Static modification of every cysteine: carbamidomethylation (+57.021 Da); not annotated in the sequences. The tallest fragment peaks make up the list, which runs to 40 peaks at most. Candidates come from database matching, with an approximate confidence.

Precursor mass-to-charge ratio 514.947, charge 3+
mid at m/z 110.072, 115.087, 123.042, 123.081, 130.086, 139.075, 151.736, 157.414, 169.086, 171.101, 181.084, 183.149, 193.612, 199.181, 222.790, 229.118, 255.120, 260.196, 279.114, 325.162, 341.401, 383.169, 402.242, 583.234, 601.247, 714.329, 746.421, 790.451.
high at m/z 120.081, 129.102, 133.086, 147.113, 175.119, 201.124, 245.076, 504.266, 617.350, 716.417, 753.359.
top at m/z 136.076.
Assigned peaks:
y1 147.113
y2 260.196
y4 504.266
y5 617.350
y6 716.417
b5 601.247
b6 714.329
y1-H2O 129.102
y1-NH3 130.086
b5-H2O 583.234
Suggested sequence: QLDEDLLVLDELK - 0.99
Chemical formula: C68H115N15O25
Bonds covered: 7 of 12
Order not shown by the fragments: Q1-D5, D10-E11

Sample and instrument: Sample conditions: material: SDS-PAGE gel band of immunoprecipitate; treatment: immunoprecipitation with monoclonal antibody; extract: antibody pull-down, in-gel digest. Peptides were produced with trypsin as the protease. The peptide ions were fragmented by HCD.